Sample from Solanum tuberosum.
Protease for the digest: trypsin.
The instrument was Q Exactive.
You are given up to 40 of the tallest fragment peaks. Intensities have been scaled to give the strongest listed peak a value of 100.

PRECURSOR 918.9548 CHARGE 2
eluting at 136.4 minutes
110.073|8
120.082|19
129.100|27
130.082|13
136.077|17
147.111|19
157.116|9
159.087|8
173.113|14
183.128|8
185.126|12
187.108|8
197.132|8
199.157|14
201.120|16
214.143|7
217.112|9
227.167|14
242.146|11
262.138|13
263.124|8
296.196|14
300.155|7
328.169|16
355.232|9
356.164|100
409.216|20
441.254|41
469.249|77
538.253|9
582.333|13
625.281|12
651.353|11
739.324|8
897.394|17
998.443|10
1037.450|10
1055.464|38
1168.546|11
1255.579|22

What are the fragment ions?
immonium F (120.082), y1 (147.111), y2 (262.138), a3 (328.169), b3 (356.164), a4 (441.254), b4 (469.249), y4 (538.253), b5 (582.333), y5 (625.281), b6-H2O (651.353), y6 (739.324), y8 (897.394), y9 (998.443), y10-H2O (1037.450), y10 (1055.464), y11 (1168.546), y12 (1255.579)

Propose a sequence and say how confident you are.
[Gln->pyro-Glu]-QMLLLSLGTGTNSEFDK (high, 99%)

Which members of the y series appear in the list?
y1, y2, y4, y5, y6, y8, y9, y10, y11 and y12.

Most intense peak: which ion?
At m/z 356.164: b3, corresponding to the first 3 residues (QML), charge 1+.

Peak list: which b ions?
b3, b4 and b5.

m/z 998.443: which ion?
It is y9 at m/z 998.443: the last 9 residues (TGTNSEFDK), charge 1+.